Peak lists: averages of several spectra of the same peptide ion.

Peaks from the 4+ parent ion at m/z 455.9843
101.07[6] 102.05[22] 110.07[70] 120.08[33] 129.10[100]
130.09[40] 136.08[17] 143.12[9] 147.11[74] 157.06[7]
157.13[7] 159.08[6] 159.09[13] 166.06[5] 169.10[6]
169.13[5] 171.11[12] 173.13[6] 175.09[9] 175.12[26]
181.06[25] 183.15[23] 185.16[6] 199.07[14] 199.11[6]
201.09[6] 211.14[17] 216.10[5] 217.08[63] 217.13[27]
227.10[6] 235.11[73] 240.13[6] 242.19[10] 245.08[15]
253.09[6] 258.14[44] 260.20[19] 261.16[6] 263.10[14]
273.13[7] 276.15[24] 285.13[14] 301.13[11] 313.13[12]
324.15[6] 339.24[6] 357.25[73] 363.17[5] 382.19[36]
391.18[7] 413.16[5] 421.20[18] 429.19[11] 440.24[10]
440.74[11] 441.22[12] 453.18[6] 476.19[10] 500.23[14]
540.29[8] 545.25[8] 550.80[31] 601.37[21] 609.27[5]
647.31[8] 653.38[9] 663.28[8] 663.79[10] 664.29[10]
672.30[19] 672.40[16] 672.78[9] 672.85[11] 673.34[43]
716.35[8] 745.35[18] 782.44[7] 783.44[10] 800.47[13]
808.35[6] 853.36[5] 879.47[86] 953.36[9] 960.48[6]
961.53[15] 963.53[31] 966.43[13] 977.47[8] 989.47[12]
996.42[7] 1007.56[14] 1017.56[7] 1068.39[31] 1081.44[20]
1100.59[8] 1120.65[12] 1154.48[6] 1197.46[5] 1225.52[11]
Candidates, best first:
#1 M(ox)SNKPFHYQAPFPLK [firm, 98%]
Chemical formula: C86H125N21O21S
Monoisotopic mass: 1819.9080 Da
Intensity explained: 37%
Bonds covered: 7 of 14
Taxon: Escherichia coli
Order not fixed by the main ion series: M1-F6, Q9-A10, P11-F12
Annotation: 147.11 -> y1+; 260.20 -> y2+; 357.25 -> y3+; 601.37 -> y5+; 800.47 -> y7+; 963.53 -> y8+; 1100.59 -> y9+; 550.80 -> y9++; 129.10 -> y1-H2O+; 130.09 -> y1-NH3+; 242.19 -> y2-H2O+; 339.24 -> y3-H2O+; 783.44 -> y7-NH3+; 363.17 -> internal YQA; 382.19 -> internal PFH; 429.19 -> internal HYQ; 500.23 -> internal HYQA; 545.25 -> internal PFHY; 101.07 -> Imm-Q; 110.07 -> Imm-H; 120.08 -> Imm-F; 136.08 -> Imm-Y

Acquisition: The specimen is from Escherichia coli. MS/MS fragmentation: HCD.